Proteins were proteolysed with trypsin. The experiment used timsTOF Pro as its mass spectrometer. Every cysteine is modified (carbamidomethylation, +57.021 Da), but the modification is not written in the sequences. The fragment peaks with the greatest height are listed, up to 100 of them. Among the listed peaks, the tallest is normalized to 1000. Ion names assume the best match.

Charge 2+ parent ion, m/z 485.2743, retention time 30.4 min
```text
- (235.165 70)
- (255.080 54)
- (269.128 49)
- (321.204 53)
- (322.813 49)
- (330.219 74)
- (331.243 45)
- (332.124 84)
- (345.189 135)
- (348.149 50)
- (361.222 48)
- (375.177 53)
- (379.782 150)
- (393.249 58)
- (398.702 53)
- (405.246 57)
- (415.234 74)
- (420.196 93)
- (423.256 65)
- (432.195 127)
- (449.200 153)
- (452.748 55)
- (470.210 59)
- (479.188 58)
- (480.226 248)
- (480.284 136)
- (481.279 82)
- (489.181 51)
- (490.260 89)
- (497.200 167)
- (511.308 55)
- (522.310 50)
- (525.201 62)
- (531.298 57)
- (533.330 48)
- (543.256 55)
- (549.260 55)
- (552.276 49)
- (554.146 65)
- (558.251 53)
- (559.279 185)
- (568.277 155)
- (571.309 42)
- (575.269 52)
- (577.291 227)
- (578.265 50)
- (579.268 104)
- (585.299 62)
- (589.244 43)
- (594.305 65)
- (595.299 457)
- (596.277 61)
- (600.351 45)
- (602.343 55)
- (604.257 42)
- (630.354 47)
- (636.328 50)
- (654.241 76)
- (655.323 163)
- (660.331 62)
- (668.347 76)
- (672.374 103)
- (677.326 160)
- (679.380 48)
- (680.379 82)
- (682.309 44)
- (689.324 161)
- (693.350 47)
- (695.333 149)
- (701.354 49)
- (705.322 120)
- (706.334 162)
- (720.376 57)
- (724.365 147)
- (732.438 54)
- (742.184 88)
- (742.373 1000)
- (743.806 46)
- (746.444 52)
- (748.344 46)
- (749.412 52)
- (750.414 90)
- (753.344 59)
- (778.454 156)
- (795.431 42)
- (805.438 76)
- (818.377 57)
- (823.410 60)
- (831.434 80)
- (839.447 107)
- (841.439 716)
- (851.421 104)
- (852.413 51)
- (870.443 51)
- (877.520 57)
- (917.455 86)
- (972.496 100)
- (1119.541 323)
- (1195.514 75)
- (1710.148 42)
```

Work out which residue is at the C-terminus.
Lysine, written K.

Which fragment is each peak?
m/z 393.249: y3 +FVK
m/z 480.284: y4 +S
m/z 595.299: y5 +D
m/z 742.373: y6 +F
m/z 841.439: y7 +V
m/z 490.260: b4
m/z 577.291: b5 +S
m/z 724.365: b6 +F
m/z 559.279: b5-H2O
m/z 805.438: b7-H2O
m/z 449.200: int VFDS
m/z 497.200: int FDSF

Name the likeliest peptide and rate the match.
KVFDSFVK
Confidence: 0.99

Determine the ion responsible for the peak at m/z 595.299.
It is y5 at m/z 595.299: the last 5 residues (DSFVK), charge 1+.

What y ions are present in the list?
y3, y4, y5, y6 and y7.